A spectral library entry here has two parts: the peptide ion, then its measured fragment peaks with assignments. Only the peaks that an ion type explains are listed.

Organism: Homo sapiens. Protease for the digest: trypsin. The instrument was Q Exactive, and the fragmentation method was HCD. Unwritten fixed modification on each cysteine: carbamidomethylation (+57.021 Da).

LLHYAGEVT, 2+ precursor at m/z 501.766
102.055 | 48 y1-H2O / 110.071 | 100 imm H / 120.065 | 98 y1 / 136.075 | 76 imm Y / 201.122 | 21 y2-H2O
219.132 | 13 y2 / 227.175 | 10 b2 / 364.232 | 32 b3 / 499.298 | 9 a4 / 527.289 | 22 b4
598.336 | 14 b5 / 655.356 | 11 b6 / 756.401 | 16 a7 / 784.396 | 70 b7 / 883.462 | 10 b8
Confidence: 0.99

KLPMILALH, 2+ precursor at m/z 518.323
110.071 | 67 imm H / 156.076 | 100 y1 / 224.175 | 19 b2-H2O / 242.185 | 30 b2 / 269.160 | 25 y2
340.196 | 24 y3 / 397.732 | 84 y7++ / 453.281 | 27 y4 / 566.367 | 35 y5 / 697.404 | 16 y6
794.457 | 78 y7
Confidence: 0.99

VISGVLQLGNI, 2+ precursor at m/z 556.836
101.071 | 18 imm Q / 132.102 | 28 y1 / 185.164 | 100 a2 / 213.159 | 43 b2 / 228.134 | 13 y2-H2O
229.117 | 32 y2-NH3 / 244.128 | 25 SGV internal / 246.143 | 21 y2 / 285.155 | 14 y3-H2O / 286.137 | 17 y3-NH3
329.216 | 8 a4 / 339.200 | 13 b4-H2O / 357.213 | 30 b4 / 416.249 | 14 y4 / 428.284 | 11 a5
456.280 | 27 b5 / 527.284 | 11 y5-NH3 / 569.369 | 11 b6 / 697.422 | 14 b7
Confidence: 0.99

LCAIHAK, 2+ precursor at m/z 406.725
110.071 | 51 imm H / 129.102 | 40 y1-H2O / 130.086 | 36 y1-NH3 / 133.042 | 20 imm C(cam) / 147.112 | 100 y1
218.148 | 11 y2 / 246.127 | 12 a2 / 274.122 | 23 b2 / 322.186 | 29 AIH internal / 350.179 | 21 y6++
355.207 | 44 y3 / 393.223 | 19 AIHA internal / 468.292 | 15 y4 / 482.216 | 12 CAIH internal / 539.330 | 56 y5
699.359 | 69 y6
Confidence: 0.99